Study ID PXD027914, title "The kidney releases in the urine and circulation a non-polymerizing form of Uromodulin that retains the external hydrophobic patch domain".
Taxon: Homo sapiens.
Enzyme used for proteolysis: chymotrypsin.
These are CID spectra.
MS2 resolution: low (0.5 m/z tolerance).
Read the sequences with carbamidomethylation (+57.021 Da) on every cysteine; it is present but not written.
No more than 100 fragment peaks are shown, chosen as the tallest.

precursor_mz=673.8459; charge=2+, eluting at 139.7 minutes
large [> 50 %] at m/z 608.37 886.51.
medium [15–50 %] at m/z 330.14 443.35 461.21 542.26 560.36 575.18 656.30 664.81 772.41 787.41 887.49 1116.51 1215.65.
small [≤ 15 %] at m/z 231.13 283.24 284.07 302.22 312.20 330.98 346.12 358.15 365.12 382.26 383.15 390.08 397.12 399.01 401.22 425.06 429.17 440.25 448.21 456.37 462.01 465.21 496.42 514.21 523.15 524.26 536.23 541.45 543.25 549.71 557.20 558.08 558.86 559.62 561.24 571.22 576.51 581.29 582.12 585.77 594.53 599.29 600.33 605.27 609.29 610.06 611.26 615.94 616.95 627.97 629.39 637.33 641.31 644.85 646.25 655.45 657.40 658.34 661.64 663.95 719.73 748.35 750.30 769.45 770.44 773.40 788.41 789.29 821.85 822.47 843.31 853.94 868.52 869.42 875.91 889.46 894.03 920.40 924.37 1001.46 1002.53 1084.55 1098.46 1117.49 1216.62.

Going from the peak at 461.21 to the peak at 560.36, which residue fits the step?
Delta = 99.15; match: valine (V) (residue mass 99.07).

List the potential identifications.
1) EYPGQVLVDDVL 0.99

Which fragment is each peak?
m/z 231.13: y2+
m/z 346.12: y3+
m/z 461.21: y4+
m/z 560.36: y5+
m/z 772.41: y7+
m/z 575.18: b5+
m/z 787.41: b7+
m/z 886.51: b8+
m/z 1001.46: b9+
m/z 1116.51: b10+
m/z 1215.65: b11+
m/z 542.26: y5-H2O+
m/z 655.45: y6-H2O+
m/z 429.17: b4-H2O+
m/z 557.20: b5-H2O+
m/z 656.30: b6-H2O+
m/z 770.44: b7-NH3+
m/z 868.52: b8-H2O+
m/z 1098.46: b10-H2O+
m/z 664.81: parent-H2O++
m/z 561.24: y5+ iso1
m/z 657.40: b6-H2O+ iso1
m/z 773.40: y7+ iso1
m/z 788.41: b7+ iso1
m/z 887.49: b8+ iso1
m/z 1002.53: b9+ iso1
m/z 1117.49: b10+ iso1
m/z 1216.62: b11+ iso1

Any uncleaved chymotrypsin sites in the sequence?
Cleavage did not occur after L7; the total is 1.

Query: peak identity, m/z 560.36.
The m/z 560.36 peak is y5+, meaning the last 5 residues (VDDVL), charge 1+.